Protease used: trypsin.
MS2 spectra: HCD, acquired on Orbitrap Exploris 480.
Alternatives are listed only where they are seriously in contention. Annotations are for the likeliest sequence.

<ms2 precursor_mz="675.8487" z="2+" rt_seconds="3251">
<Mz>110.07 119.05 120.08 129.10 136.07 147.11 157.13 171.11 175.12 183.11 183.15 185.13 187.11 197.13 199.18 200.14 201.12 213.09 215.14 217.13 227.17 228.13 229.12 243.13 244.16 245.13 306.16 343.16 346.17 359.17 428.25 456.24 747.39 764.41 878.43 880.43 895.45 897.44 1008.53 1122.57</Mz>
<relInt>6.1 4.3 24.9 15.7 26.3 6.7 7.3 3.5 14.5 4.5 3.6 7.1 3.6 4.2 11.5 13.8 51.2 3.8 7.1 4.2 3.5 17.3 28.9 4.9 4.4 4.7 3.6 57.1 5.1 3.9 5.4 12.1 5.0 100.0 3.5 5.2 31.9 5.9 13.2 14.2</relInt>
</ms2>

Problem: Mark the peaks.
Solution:
175.12,y1
306.16,y2
764.41,y6
895.45,y7
1008.53,y8
1122.57,y9
229.12,b2
343.16,b3
456.24,b4
747.39,y6-NH3
201.12,a2
428.25,a4
197.13,internal-TI-H2O
200.14,internal-IN-CO
215.14,internal-TI
217.13,internal-PF-CO
228.13,internal-IN
245.13,internal-PF
346.17,internal-PFT
359.17,internal-NLM
120.08,imm(F)

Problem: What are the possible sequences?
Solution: DINLMPFTIMR [99%]

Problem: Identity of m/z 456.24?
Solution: That's b4 at m/z 456.24, in other words the first 4 residues (DINL), charge 1+.

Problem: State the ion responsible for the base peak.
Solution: The annotation at m/z 764.41 is y6, which stands for the last 6 residues (PFTIMR), charge 1+.

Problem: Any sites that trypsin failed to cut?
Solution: No missed cleavages.